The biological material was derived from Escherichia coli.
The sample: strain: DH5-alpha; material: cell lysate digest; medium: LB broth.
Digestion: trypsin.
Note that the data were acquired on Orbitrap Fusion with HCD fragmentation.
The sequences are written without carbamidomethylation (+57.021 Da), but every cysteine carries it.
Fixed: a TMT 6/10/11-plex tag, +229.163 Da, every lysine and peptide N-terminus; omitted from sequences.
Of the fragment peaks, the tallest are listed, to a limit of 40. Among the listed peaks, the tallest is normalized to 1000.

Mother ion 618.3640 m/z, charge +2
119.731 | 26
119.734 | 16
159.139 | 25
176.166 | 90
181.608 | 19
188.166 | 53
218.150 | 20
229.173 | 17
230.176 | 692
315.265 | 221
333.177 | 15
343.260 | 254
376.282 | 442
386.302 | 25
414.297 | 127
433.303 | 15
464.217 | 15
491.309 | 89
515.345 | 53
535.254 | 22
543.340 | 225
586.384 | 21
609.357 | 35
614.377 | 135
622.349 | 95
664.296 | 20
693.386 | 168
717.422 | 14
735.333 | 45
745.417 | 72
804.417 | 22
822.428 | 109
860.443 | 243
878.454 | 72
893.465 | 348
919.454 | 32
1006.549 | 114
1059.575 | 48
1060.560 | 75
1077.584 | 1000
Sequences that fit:
#1 IAEAMDK: 99%
Modifications: only the fixed ones
Elemental formula: C48[13C]8H96N10[15N]2O16S
Calculated monoisotopic mass: 1234.6997 Da
Share of listed intensity explained: 53%
Specificity: one end was not made by the enzyme
Order not fixed by the main ion series: none
What each peak is:
a1: 315.265
b1: 343.260
y1: 376.282
a2: 386.302
b2: 414.297
y2: 491.309
a3: 515.345
b3: 543.340
a4: 586.384
precursor-18^2+: 609.357
b4: 614.377
y3: 622.349
y4: 693.386
a5: 717.422
b5: 745.417
y5-18: 804.417
y5: 822.428
b6: 860.443
y6: 893.465